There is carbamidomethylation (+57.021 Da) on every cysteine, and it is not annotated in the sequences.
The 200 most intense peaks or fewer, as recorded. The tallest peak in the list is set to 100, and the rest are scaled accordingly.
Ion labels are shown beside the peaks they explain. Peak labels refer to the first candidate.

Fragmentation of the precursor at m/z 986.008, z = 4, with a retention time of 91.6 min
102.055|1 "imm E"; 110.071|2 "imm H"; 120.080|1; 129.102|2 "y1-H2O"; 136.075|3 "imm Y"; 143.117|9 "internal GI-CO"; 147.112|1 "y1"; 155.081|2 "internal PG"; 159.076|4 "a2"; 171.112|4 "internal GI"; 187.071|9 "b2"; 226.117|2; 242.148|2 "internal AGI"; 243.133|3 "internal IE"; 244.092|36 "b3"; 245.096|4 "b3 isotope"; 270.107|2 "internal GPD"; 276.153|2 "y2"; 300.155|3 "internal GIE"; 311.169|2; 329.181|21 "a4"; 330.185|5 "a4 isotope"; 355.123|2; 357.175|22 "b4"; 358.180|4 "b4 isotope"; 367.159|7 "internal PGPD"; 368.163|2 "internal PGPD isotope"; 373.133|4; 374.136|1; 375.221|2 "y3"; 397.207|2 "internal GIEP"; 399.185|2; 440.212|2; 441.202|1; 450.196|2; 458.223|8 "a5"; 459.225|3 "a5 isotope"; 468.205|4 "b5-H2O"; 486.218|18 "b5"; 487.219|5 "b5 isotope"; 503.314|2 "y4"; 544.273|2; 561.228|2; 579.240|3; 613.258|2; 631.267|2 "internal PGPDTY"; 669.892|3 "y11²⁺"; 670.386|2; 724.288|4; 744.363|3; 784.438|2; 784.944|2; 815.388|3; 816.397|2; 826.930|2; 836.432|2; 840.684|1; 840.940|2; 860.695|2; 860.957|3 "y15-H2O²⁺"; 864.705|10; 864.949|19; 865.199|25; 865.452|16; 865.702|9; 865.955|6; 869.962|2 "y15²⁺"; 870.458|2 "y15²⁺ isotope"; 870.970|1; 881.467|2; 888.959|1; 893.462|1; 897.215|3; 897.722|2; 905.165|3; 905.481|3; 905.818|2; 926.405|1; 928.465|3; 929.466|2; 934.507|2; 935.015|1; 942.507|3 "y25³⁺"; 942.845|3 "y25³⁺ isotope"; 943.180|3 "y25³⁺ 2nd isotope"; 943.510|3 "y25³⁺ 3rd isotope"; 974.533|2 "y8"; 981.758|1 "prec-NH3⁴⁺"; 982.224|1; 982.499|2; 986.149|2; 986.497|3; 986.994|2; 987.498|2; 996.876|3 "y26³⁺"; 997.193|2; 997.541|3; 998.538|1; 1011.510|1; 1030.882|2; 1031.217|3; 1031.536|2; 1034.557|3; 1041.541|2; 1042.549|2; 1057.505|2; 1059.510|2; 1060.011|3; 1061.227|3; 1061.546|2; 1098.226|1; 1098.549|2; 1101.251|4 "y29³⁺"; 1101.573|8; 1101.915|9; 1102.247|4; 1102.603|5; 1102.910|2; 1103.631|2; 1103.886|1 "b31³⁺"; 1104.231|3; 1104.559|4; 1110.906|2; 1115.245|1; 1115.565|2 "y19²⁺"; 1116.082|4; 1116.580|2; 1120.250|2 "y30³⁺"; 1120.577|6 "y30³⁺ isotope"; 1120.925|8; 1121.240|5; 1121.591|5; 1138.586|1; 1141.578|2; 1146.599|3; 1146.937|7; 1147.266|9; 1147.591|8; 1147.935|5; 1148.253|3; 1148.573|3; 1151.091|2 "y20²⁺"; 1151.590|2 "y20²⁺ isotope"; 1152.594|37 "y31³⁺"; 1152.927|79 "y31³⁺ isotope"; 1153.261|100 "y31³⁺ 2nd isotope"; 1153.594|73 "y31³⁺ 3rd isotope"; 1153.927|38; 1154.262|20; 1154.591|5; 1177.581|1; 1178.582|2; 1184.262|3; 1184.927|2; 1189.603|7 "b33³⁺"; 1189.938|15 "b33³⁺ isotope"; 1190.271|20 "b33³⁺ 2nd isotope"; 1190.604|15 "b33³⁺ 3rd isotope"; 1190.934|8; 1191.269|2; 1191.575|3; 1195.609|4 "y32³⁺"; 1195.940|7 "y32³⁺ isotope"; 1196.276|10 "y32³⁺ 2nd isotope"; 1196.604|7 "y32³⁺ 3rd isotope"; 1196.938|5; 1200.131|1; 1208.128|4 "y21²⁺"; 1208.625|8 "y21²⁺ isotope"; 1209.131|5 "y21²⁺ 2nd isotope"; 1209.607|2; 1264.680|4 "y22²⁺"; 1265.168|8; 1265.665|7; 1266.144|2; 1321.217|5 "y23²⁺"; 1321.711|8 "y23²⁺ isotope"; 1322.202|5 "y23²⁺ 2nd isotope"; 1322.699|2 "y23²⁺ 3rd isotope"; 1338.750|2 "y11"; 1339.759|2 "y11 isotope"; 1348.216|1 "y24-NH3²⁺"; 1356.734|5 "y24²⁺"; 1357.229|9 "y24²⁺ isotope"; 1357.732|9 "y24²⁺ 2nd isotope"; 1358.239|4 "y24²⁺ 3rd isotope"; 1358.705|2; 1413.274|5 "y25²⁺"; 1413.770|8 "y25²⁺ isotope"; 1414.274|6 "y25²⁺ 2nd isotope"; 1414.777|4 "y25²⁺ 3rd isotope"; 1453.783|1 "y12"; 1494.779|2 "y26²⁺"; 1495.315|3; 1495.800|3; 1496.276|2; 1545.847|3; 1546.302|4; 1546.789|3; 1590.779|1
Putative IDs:
1. DAGIEPGPDTYLALLNAYAEKGDIDHVKQTLEKVEK: strong, 90%
Formula: C175H278N44O59; Intensity explained: 61%; Bond coverage: 23 of 35; Source protein: Leucine-rich PPR motif-containing protein, mitochondrial (LRPPRC, P42704); Residues: 260-295; Taxon: Homo sapiens; Measured neutral mass: 3940.003 Da

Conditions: organism=Homo sapiens. Sample details: extract: whole proteome; method: triplex SILAC (light/medium/heavy), basic reversed-phase fractionation, Q Exactive; silac mix: light lenalidomide 1 uM, medium lenalidomide 10 uM, heavy DMSO; fraction: 16. The proteins had been digested by trypsin. Fragmentation | HCD.